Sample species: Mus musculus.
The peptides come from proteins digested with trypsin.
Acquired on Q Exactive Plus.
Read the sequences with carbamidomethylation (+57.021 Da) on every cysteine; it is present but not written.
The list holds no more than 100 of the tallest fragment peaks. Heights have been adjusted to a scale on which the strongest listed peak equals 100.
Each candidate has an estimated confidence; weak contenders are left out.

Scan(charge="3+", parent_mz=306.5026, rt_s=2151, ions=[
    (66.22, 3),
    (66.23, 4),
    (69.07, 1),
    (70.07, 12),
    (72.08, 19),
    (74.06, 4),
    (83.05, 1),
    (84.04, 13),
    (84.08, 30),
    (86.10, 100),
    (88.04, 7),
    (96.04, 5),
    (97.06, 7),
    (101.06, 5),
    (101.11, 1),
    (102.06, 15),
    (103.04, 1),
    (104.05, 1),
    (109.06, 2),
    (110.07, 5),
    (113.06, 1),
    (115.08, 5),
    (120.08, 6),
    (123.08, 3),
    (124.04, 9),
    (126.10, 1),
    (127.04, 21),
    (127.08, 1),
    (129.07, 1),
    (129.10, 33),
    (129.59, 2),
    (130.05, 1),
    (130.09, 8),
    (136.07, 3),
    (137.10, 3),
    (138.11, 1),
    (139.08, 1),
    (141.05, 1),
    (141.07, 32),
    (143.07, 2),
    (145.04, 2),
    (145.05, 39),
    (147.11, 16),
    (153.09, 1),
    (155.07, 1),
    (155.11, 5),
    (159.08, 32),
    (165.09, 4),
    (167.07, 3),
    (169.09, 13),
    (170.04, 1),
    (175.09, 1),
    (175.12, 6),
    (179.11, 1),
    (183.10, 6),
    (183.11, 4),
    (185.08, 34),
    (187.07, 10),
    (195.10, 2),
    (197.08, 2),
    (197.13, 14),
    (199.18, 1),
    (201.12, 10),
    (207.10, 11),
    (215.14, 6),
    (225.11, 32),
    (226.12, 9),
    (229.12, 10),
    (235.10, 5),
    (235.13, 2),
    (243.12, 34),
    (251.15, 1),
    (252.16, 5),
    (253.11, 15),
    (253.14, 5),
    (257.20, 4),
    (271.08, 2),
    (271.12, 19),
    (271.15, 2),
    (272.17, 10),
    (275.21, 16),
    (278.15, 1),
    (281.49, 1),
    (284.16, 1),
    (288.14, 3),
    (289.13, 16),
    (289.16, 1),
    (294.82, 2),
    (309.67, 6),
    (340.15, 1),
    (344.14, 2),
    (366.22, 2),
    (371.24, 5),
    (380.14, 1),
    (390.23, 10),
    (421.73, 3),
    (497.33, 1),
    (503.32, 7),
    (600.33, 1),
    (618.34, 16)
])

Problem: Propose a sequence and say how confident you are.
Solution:
- GELDLN(deam)KK (prob. 0.99)

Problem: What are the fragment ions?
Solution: 74.06 is y1 2+; 84.04 is immonium E-H2O; 84.08 is immonium K-NH3; 86.10 is immonium L/I; 88.04 is immonium D; 101.11 is immonium K; 102.06 is immonium E; 129.10 is y1-H2O; 129.59 is y2-NH3 2+; 130.09 is y1-NH3; 138.11 is y2 2+; 147.11 is y1; 159.08 is a2; 187.07 is b2; 252.16 is y4 2+; 257.20 is y2-H2O; 275.21 is y2; 309.67 is y5 2+; 344.14 is int. DLN(deam); 366.22 is y6 2+; 390.23 is y3; 421.73 is y7-H2O 2+; 503.32 is y4; 600.33 is y5-H2O; 618.34 is y5

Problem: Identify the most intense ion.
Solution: m/z 86.10 is identified as immonium L/I, representing the immonium ion of leucine or isoleucine.

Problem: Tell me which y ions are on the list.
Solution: y1, y2, y3, y4, y5 and y6.

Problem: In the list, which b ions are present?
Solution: b2.